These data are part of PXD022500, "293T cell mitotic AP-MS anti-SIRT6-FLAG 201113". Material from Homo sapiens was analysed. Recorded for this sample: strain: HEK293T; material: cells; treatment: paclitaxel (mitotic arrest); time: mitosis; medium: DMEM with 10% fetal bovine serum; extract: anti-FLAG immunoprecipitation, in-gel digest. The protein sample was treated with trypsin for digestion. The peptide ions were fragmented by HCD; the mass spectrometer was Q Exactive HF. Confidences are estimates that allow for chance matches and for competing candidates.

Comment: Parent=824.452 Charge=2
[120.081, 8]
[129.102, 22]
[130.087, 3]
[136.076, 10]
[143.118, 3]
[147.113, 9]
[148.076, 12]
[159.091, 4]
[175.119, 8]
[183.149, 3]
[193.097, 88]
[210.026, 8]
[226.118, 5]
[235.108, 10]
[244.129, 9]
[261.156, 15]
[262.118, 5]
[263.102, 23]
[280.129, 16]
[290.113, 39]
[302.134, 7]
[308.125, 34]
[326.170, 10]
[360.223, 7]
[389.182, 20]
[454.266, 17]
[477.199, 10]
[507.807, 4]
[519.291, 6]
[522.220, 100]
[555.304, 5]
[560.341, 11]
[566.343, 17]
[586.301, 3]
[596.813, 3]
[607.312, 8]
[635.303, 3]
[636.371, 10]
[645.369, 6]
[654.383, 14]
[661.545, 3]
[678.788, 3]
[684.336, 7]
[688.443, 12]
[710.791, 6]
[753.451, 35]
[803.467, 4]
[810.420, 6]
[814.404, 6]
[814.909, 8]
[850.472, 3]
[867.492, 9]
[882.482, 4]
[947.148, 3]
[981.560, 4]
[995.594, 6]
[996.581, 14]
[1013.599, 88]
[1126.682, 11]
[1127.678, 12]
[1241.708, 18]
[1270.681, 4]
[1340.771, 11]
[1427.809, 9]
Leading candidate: (cam)-YSVDIPLDKTVVNK
ID confidence: 0.90
Not ruled out: none
Modified residues: carbamidomethylation on the N-terminus | Chemical formula: C74H122N18O24 | Matched intensity: 70% | Bond coverage: 10 of 13 | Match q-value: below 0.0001 | Source protein: Large ribosomal subunit protein eL27 (RPL27, P61353) | Organism: Homo sapiens | Precursor neutral mass: 1646.889 Da | Residues the ladder does not order: P6-L7, D8-K9, T10-V11
Matched peaks: y1-H2O = 129.102, y1-NH3 = 130.087, immonium Y = 136.076, y1 = 147.113, a1 = 193.097, y2-NH3 = 244.129, y2 = 261.156, a2 = 280.129, b2-H2O = 290.113, internal-SVD = 302.134, b2 = 308.125, internal-DIP = 326.170, y3 = 360.223, b3-H2O = 389.182, internal-PLDK = 454.266, b4 = 522.220, y5 = 560.341, b10-H2O 2+ = 586.301, a5 = 607.312, b5 = 635.303, internal-PLDKTV = 654.383, y7 = 803.467, y9-H2O = 995.594, y9-NH3 = 996.581, y9 = 1013.599, y10 = 1126.682, y10 isotope = 1127.678, y11 = 1241.708, y12 = 1340.771, y13 = 1427.809